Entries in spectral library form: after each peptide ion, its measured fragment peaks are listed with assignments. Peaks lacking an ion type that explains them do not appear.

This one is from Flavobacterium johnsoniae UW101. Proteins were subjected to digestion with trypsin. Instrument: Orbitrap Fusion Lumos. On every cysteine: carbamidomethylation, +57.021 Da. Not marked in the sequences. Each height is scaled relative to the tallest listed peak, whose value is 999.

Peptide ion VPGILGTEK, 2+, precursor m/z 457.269
102.054(28) <imm. E>
127.085(35) <int(PG-CO)>
129.101(101) <y1-H2O>
130.085(63) <y1-NH3>
147.111(127) <y1>
155.080(218) <int(PG)>
169.132(111) <a2>
197.127(90) <b2>
254.148(39) <b3>
258.143(52) <y2-H2O>
268.164(208) <int(PGI)>
276.154(62) <y2>
322.185(37) <y6-NH3²⁺>
377.200(76) <y3>
381.247(68) <int(PGIL)>
398.730(45) <y8-H2O²⁺>
401.202(29) <int(LGTE)>
407.735(999) <y8²⁺>
416.211(85) <y4-H2O>
434.222(279) <y4>
529.295(38) <y5-H2O>
547.305(395) <y5>
642.378(24) <y6-H2O>
660.389(159) <y6>
699.398(48) <y7-H2O>
717.409(884) <y7>
796.451(28) <y8-H2O>
814.463(288) <y8>
Estimated confidence: confident, 99%

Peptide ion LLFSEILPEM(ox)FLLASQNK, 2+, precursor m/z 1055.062
199.179(419) <a2>
227.174(596) <b2>
244.128(66) <y2-NH3>
261.156(194) <y2>
312.154(198) <int(SEI-H2O)>
330.164(370) <int(SEI)>
346.138(356) <int(FSE-H2O)>
364.148(215) <int(FSE)>
372.186(81) <y3-NH3>
374.136(301) <int(PEM(ox))>
374.242(180) <b3>
443.250(229) <int(SEIL)>
459.221(237) <y4-NH3>
476.244(373) <y4>
477.233(289) <int(LFSE)>
487.217(72) <int(LPEM(ox))>
521.204(179) <int(PEM(ox)F)>
547.281(463) <y5>
562.321(199) <a5>
572.305(325) <b5-H2O>
590.315(235) <b5>
634.287(295) <int(PEM(ox)FL)>
660.364(321) <y6>
685.388(138) <b6-H2O>
703.399(72) <b6>
747.370(221) <int(PEM(ox)FLL)>
773.448(174) <y7>
920.513(85) <y8>
1003.552(117) <y9-CH4SO>
1229.644(999) <y11-CH4SO>
1293.641(485) <y11>
1342.726(226) <y12-CH4SO>
1406.728(107) <y12>
Estimated confidence: confident, 99%

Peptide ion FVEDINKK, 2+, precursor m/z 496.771
120.080(779) <imm. F>
129.101(102) <y1-H2O>
130.085(23) <y1-NH3>
147.112(37) <y1>
201.122(37) <int(VE-CO)>
219.148(999) <a2>
228.133(21) <int(IN)>
229.117(39) <int(VE)>
243.144(115) <int(NK)>
245.076(45) <int(ED)>
247.143(186) <b2>
257.196(20) <y2-H2O>
275.206(87) <y2>
340.148(19) <int(EDI-H2O)>
343.160(15) <int(DIN)>
344.144(26) <int(VED)>
356.228(13) <int(INK)>
358.159(32) <int(EDI)>
364.699(37) <y6-H2O²⁺>
372.222(35) <y3-NH3>
373.704(22) <y6²⁺>
376.185(13) <b3>
389.249(115) <y3>
423.238(56) <y7²⁺>
472.201(30) <int(EDIN)>
485.307(17) <y4-NH3>
491.211(21) <b4>
502.332(150) <y4>
600.336(11) <y5-NH3>
617.359(179) <y5>
728.390(164) <y6-H2O>
746.401(829) <y6>
827.458(13) <y7-H2O>
828.444(15) <y7-NH3>
845.468(177) <y7>
Estimated confidence: confident, 99%

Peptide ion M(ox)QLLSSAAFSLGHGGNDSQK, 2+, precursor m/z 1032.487
212.102(238) <b2-CH4SO>
258.089(90) <b2-H2O>
259.073(199) <b2-NH3>
275.171(53) <y2>
276.100(844) <b2>
314.206(34) <int(LLS)>
317.144(38) <int(SSAA)>
325.186(353) <b3-CH4SO>
361.189(37) <a3>
362.201(72) <y3>
371.173(67) <b3-H2O>
372.156(70) <b3-NH3>
389.183(999) <b3>
438.269(54) <b4-CH4SO>
502.267(66) <b4>
648.288(89) <y6>
705.312(496) <y7>
824.357(48) <y8-H2O>
842.371(266) <y8>
881.373(54) <y9-H2O>
882.364(69) <y9-NH3>
899.390(416) <y9>
994.461(36) <y10-H2O>
1012.473(153) <y10>
1081.494(37) <y11-H2O>
1082.487(51) <y11-NH3>
1099.506(313) <y11>
1228.558(65) <y12-H2O>
1246.574(267) <y12>
1299.607(51) <y13-H2O>
1300.591(48) <y13-NH3>
1317.609(269) <y13>
1371.620(40) <y14-NH3>
1388.644(179) <y14>
1457.662(37) <y15-H2O>
1475.672(218) <y15>
1544.697(65) <y16-H2O>
1545.685(69) <y16-NH3>
1562.704(376) <y16>
1657.773(42) <y17-H2O>
1675.788(124) <y17>
1676.793(143) <y17 M+1>
1788.878(45) <y18>
Estimated confidence: confident, 99%

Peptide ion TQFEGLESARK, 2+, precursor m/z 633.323
120.080(79) <imm. F>
129.101(153) <y1-H2O>
130.085(52) <y1-NH3>
147.112(98) <y1>
202.118(31) <a2>
212.102(64) <b2-H2O>
213.086(38) <b2-NH3>
230.112(707) <b2>
249.122(61) <int(FE-CO)>
277.117(35) <int(FE)>
334.139(31) <int(FEG)>
359.170(25) <b3-H2O>
374.249(28) <y3>
377.180(104) <b3>
461.281(118) <y4>
506.223(24) <b4>
518.772(110) <y9²⁺>
573.794(60) <y10-H2O²⁺>
590.323(193) <y5>
624.322(36) <parent-H2O²⁺>
703.406(90) <y6>
743.401(33) <y7-NH3>
760.427(644) <y7>
871.457(36) <y8-H2O>
872.448(32) <y8-NH3>
889.468(393) <y8>
1019.513(57) <y9-NH3>
1036.535(999) <y9>
1147.569(28) <y10-NH3>
Estimated confidence: confident, 99%

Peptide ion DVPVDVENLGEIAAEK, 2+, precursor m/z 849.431
147.112(105) <y1>
169.133(753) <int(VP-CO)>
187.107(387) <a2>
197.127(265) <int(VP)>
215.101(108) <b2>
258.143(101) <y2-H2O>
276.153(79) <y2>
300.154(72) <int(LGE)>
312.154(999) <b3>
347.191(261) <y3>
383.228(181) <a4>
411.222(170) <b4>
414.197(76) <int(ENLG)>
418.228(287) <y4>
458.186(57) <int(DVEN)>
526.249(72) <b5>
531.312(219) <y5>
540.266(110) <int(PVDVE)>
654.307(105) <int(PVDVEN)>
660.354(59) <y6>
717.375(422) <y7>
830.459(216) <y8>
944.500(282) <y9>
1073.544(330) <y10>
1172.612(148) <y11>
1287.633(382) <y12>
1386.705(160) <y13>
1534.724(59) <b15-NH3>
Estimated confidence: confident, 99%